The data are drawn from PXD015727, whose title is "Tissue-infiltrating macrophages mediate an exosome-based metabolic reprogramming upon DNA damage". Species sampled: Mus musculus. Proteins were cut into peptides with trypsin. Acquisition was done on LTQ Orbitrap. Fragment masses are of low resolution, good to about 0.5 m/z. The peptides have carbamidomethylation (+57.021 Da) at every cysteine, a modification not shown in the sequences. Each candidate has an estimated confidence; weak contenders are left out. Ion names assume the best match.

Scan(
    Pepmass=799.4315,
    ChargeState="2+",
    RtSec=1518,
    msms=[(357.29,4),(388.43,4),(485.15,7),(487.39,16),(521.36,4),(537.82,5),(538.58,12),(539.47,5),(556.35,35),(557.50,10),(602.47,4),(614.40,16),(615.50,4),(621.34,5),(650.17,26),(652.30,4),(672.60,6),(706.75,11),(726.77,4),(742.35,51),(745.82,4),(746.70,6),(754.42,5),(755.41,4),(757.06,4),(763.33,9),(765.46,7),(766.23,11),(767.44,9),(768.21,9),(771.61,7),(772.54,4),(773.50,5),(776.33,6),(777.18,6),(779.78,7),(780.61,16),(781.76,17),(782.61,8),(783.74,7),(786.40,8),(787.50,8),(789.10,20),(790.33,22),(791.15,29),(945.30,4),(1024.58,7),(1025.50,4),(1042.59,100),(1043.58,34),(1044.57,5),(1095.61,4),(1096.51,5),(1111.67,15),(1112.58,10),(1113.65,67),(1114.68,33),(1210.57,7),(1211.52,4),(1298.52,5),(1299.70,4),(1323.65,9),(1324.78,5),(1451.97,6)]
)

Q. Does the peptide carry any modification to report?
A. None.

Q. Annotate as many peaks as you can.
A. y3 +LQK = 388.43; y4 +V = 487.39; y5 +D = 602.47; y9 = 1042.59; y10 +A = 1113.65; y11²⁺ +K = 621.34; y12²⁺ +G = 650.17; y13²⁺ +L = 706.75; y14²⁺ +A = 742.35; b4 = 357.29; b6 +KA = 556.35; b8 +PN = 767.44; b11 +QTD = 1111.67; b12 +V = 1210.57; b13 +L = 1323.65; y9-H2O = 1024.58; y10-H2O = 1095.61; y10-NH3 = 1096.51; precursor-H2O²⁺ = 790.33; y9 iso1 = 1043.58; b11 iso1 = 1112.58; y10 iso1 = 1114.68; b12 iso1 = 1211.52; b13 iso1 = 1324.78

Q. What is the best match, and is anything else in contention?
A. DALGKAPNQTDVLQK
Match probability: 99%
Other possibilities: n/a